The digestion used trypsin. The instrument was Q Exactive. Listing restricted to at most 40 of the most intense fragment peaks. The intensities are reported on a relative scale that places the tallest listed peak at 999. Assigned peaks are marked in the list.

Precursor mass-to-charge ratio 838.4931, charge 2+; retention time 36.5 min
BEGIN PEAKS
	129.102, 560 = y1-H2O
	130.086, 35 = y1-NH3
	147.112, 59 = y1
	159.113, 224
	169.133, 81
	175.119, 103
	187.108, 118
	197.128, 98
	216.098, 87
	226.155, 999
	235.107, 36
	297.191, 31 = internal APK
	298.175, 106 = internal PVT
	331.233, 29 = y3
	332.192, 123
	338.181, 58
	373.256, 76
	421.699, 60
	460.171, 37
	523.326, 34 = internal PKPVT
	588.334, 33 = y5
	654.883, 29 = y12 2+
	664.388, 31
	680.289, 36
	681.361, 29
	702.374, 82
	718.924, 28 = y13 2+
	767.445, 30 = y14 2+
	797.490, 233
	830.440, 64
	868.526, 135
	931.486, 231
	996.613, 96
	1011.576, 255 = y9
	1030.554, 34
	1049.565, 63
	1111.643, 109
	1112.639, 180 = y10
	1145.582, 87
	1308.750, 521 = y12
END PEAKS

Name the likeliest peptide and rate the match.
AAPKPVTPVVQQEAIK
Certainty: 99%
Other contenders: none
Further peaks fit a co-eluting peptide: YADSKDKAPVIDVVR [z=2] - y1 175.119; b2 235.107; y3 373.256; b6 680.289; y7 797.490; y8 868.526; y9 996.613; y10 1111.643